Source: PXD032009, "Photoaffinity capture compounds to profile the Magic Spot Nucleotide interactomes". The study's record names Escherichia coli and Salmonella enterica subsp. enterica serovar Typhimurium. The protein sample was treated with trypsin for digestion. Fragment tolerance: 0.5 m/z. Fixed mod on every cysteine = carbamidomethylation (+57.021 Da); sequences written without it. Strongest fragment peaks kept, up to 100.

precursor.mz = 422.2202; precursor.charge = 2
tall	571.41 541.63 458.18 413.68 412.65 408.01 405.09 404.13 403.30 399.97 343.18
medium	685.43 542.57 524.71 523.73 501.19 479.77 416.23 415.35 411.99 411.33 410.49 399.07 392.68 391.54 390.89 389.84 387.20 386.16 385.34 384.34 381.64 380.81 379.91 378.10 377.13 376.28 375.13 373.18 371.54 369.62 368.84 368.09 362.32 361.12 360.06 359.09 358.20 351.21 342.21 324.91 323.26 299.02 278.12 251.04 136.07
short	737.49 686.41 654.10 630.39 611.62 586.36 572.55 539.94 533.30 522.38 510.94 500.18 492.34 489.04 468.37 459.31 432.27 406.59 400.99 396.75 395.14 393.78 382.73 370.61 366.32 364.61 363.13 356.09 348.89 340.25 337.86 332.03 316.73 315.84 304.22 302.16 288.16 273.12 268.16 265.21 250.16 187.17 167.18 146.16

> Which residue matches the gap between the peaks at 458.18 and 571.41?
The distance between the peaks is 113.23, which fits the residue mass of leucine or isoleucine (L/I), 113.08.

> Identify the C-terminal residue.
Arginine [R].

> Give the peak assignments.
y3: 343.18
y4: 458.18
y5: 571.41
y6: 685.43
b3: 273.12
b4: 386.16
b5: 501.19
b4-H2O: 368.09
y4 isotope: 459.31
y5 isotope: 572.55
y6 isotope: 686.41

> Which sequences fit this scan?
ASNIDPAR, 95%

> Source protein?
Lipoprotein-releasing system transmembrane protein LolE (lolE, P75958, Escherichia coli), residues 402 to 409; it is shared, with other genes numbering 13.

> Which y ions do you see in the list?
y3, y4, y5 and y6.